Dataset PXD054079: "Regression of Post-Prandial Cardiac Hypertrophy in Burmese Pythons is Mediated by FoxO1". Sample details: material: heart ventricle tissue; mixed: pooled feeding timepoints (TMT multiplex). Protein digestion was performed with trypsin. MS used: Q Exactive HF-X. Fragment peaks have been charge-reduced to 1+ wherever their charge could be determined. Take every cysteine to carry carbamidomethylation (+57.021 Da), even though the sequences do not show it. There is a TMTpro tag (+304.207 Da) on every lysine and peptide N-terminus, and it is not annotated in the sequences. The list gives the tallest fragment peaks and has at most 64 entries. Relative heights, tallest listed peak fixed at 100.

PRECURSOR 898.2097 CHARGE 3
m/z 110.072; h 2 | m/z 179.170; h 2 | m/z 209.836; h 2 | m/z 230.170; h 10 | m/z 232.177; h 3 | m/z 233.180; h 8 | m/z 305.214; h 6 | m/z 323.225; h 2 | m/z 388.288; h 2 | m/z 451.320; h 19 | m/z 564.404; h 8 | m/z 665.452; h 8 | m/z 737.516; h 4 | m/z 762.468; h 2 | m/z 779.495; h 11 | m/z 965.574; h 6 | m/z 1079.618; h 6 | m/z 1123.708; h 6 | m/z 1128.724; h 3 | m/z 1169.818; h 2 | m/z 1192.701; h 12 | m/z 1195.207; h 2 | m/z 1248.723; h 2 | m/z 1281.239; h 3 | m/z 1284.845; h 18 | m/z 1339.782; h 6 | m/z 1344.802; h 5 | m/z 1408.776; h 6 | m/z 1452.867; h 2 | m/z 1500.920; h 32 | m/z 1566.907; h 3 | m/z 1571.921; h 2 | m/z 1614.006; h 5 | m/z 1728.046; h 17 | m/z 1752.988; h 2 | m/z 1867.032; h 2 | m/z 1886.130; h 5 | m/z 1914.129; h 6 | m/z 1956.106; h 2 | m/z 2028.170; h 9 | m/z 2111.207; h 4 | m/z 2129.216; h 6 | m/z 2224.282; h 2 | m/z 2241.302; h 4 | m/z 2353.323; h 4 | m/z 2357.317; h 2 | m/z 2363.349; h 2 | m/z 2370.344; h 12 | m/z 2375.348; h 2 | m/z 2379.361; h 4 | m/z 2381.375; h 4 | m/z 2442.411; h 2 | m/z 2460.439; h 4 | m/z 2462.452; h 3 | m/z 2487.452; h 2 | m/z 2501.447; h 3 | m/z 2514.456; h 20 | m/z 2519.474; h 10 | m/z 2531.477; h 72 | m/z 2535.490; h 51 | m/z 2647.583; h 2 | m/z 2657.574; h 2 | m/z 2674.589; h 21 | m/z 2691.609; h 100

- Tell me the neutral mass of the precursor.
  2691.607 Da; that is (m/z − 1.00728) times 3.

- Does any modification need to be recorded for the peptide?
  The answer is no.

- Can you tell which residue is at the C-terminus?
  Lysine, i.e. K.

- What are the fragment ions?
  1500.920 b5
451.320 y1
1284.845 b3
1728.046 b7
1192.701 y7
779.495 y4
2028.170 b9
665.452 y3
564.404 y2
1079.618 y6
2129.216 b10
965.574 y5
305.214 tag ion
1408.776 y9
1914.129 b8
1886.130 a8
1614.006 b6
737.516 b1
2111.207 b10-18
1956.106 y11
2224.282 b11-18
762.468 y4-17
1169.818 b2

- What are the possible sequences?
  #1 KKDTDINWNTLK	99%

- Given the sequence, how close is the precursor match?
  The calculated m/z comes out at 898.2095, for an error of +0.3 ppm.

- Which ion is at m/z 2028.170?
  m/z 2028.170, ion b9, the first 9 residues (KKDTDINWN), charge 1+.

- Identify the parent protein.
  Ovotransferrin-like isoform X1 (LOC103064616, A0A9F2WCU5), residues 458 to 469; the same sequence is also encoded elsewhere (other genes: 1).